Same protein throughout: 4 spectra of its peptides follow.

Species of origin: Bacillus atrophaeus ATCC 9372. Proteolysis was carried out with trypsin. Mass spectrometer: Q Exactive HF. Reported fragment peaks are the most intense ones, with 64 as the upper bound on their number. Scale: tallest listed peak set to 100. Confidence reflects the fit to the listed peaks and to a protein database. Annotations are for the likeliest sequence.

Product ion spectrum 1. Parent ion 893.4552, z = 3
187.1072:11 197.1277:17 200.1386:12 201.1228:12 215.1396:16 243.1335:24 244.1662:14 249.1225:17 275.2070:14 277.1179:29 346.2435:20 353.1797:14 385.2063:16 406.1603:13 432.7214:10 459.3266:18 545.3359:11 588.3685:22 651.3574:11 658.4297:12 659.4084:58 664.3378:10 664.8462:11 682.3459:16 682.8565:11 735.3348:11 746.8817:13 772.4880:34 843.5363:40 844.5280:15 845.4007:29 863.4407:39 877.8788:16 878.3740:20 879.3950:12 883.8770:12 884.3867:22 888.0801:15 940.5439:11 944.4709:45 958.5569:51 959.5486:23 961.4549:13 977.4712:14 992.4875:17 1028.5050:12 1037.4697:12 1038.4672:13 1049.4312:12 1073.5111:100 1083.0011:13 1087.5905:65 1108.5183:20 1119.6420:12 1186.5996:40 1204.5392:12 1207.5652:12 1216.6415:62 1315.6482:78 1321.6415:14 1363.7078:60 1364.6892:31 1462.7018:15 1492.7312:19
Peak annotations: 200.1386 -> int AK | 215.1396 -> int LE-CO | 243.1335 -> int LE | 249.1225 -> int EF-CO | 275.2070 -> y2 | 277.1179 -> int EF | 346.2435 -> y3 | 385.2063 -> int ALAE | 406.1603 -> int EFE | 459.3266 -> y4 | 588.3685 -> y5 | 659.4084 -> y6 | 682.3459 -> y12 2+ | 746.8817 -> y13 2+ | 772.4880 -> y7 | 843.5363 -> y8 | 845.4007 -> b7 | 940.5439 -> y9-H2O | 944.4709 -> b8 | 958.5569 -> y9 | 1037.4697 -> b18-NH3 2+ | 1073.5111 -> b9 | 1087.5905 -> y10 | 1186.5996 -> b10 | 1216.6415 -> y11 | 1315.6482 -> b11 | 1363.7078 -> y12 | 1462.7018 -> b12 | 1492.7312 -> y13
Proposed sequence: KMLELDDVELEFEEDALAEIAKK
Estimated probability: 0.99

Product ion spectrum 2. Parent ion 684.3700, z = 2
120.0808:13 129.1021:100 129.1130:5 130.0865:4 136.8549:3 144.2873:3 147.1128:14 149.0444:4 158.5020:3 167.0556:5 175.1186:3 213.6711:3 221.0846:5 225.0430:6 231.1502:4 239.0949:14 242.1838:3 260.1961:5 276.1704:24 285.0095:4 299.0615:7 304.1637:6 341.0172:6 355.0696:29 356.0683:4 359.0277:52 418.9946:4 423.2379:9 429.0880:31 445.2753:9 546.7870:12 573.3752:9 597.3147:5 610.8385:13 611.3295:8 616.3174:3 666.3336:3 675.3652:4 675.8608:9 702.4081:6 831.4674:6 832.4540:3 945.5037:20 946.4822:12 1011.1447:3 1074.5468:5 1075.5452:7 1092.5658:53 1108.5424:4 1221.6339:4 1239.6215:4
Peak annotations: 120.0808 -> imm F | 129.1021 -> y1-H2O | 130.0865 -> y1-NH3 | 147.1128 -> y1 | 260.1961 -> y2 | 276.1704 -> b2 | 423.2379 -> b3 | 445.2753 -> y4 | 546.7870 -> y9 2+ | 573.3752 -> y5 | 610.8385 -> y10 2+ | 666.3336 -> b5 | 675.3652 -> precursor-H2O 2+ | 675.8608 -> precursor-NH3 2+ | 702.4081 -> y6 | 831.4674 -> y7 | 945.5037 -> y8 | 1074.5468 -> y9-H2O | 1075.5452 -> y9-NH3 | 1092.5658 -> y9 | 1108.5424 -> b9 | 1221.6339 -> b10
Proposed sequence: FKFNEEKGQLK
Estimated probability: 0.99

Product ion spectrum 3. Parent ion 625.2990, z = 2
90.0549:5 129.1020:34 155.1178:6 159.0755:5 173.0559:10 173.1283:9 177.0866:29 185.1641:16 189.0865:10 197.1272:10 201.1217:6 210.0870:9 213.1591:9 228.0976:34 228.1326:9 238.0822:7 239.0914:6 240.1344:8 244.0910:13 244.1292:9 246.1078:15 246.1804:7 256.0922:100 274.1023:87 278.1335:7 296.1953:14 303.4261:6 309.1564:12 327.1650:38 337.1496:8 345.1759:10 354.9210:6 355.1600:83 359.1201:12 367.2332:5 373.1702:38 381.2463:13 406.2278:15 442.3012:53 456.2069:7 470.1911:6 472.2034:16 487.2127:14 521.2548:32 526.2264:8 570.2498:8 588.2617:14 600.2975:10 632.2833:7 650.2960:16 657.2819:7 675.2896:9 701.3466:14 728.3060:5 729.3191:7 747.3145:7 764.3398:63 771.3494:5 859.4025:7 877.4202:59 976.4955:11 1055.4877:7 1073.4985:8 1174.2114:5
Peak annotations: 90.0549 -> y1 | 159.0755 -> y2-H2O | 173.0559 -> b2 | 173.1283 -> int TV-CO | 177.0866 -> y2 | 185.1641 -> int VI-CO | 189.0865 -> int TS | 201.1217 -> int TV | 213.1591 -> int VI | 228.1326 -> int IN | 244.0910 -> int NE | 244.1292 -> int DK | 246.1078 -> a3 | 256.0922 -> b3-H2O | 274.1023 -> b3 | 278.1335 -> y3 | 345.1759 -> a4 | 355.1600 -> b4-H2O | 359.1201 -> int NED | 373.1702 -> b4 | 406.2278 -> y4 | 472.2034 -> int INED | 487.2127 -> int NEDK | 521.2548 -> y5 | 600.2975 -> b6 | 632.2833 -> y6-H2O | 650.2960 -> y6 | 747.3145 -> y7-NH3 | 764.3398 -> y7 | 877.4202 -> y8 | 976.4955 -> y9 | 1055.4877 -> b10-H2O | 1073.4985 -> b10
Proposed sequence: DGTVINEDKTSA
Estimated probability: 0.99

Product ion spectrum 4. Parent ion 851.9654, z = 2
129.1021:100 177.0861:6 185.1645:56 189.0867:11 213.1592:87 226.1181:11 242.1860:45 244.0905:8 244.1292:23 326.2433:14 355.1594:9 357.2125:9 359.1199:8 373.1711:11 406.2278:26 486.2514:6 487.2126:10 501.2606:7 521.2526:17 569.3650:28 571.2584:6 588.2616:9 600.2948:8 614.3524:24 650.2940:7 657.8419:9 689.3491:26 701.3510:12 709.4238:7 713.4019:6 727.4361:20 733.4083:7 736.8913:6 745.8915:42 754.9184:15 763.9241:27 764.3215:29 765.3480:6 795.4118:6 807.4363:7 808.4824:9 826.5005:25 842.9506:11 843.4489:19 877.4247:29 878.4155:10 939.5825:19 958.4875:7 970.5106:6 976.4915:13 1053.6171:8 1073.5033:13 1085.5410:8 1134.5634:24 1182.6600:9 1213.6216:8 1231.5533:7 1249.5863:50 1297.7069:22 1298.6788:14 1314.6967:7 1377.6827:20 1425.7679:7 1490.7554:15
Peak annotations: 177.0861 -> y2 | 185.1645 -> a2 | 189.0867 -> int TS | 213.1592 -> b2 | 242.1860 -> int LK | 244.0905 -> int NE | 244.1292 -> int KD | 326.2433 -> b3 | 355.1594 -> int EDK-H2O | 357.2125 -> int LKD | 359.1199 -> int NED | 373.1711 -> int EDK | 406.2278 -> y4 | 487.2126 -> int NEDK | 521.2526 -> y5 | 569.3650 -> b5 | 650.2940 -> y6 | 689.3491 -> y13 2+ | 709.4238 -> b7-H2O | 713.4019 -> b13 2+ | 727.4361 -> b7 | 736.8913 -> y14-H2O 2+ | 745.8915 -> y14 2+ | 754.9184 -> b14-H2O 2+ | 763.9241 -> b14 2+ | 795.4118 -> y15 2+ | 807.4363 -> b15 2+ | 808.4824 -> b8-H2O | 826.5005 -> b8 | 842.9506 -> precursor-H2O 2+ | 843.4489 -> precursor-NH3 2+ | 877.4247 -> y8 | 939.5825 -> b9 | 958.4875 -> y9-H2O | 976.4915 -> y9 | 1053.6171 -> b10 | 1134.5634 -> y11 | 1182.6600 -> b11 | 1249.5863 -> y12 | 1297.7069 -> b12 | 1377.6827 -> y13 | 1425.7679 -> b13 | 1490.7554 -> y14
Proposed sequence: LVLKDGTVINEDKTSA
Estimated probability: 0.99

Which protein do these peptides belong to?
ATP-dependent Clp protease ATP-binding subunit ClpX (clpX, A0ABM5LZN5).

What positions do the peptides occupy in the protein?
FKFNEEKGQLK (2-12), KMLELDDVELEFEEDALAEIAKK (333-355), LVLKDGTVINEDKTSA (405-420), DGTVINEDKTSA (409-420).

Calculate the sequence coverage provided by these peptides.
50 out of 420 residues (12%).